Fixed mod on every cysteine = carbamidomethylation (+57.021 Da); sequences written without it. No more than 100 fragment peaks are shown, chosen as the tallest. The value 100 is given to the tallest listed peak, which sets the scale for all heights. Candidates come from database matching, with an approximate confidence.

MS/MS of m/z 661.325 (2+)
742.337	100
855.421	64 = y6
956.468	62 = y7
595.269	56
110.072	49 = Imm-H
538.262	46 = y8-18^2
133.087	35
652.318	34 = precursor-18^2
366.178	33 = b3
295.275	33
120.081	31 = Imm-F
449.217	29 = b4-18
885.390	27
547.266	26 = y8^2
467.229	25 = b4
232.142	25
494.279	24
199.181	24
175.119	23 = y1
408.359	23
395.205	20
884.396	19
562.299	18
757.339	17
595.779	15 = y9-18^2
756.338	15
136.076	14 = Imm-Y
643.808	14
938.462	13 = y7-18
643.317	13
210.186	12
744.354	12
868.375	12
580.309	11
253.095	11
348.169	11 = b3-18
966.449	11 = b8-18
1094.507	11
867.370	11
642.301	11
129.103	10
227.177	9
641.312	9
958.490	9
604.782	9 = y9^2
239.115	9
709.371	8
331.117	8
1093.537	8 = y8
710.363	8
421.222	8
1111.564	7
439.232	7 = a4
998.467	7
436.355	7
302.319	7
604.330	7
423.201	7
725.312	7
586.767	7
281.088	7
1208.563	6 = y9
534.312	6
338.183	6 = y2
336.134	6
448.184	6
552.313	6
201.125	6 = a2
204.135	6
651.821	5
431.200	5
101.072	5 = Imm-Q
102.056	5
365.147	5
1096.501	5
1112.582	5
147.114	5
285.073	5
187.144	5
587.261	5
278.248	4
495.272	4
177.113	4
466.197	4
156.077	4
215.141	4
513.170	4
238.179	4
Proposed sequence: LDHTQQNFYR
Conf.: 0.99
Mods: none
Calculated mass: 1320.6211 Da
Intensity explained: 40%
Backbone bonds with an ion: 6 of 9
Protein: Transcriptional repressor RHIT (ZNF205, O95201)
Order not fixed by the main ion series: Q5-F8

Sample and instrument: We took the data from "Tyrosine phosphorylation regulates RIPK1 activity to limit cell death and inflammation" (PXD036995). The sample originates from Homo sapiens. Sample details: strain: HEK293T; material: cells; genotype: overexpression of Flag-tagged human RIPK1; treatment: anti-Flag pull-down of Flag-RIPK1; extract: anti-Flag immunoprecipitate, in-gel tryptic digest. The protein sample was treated with trypsin for digestion. Note that the data were acquired on Orbitrap Fusion with HCD fragmentation.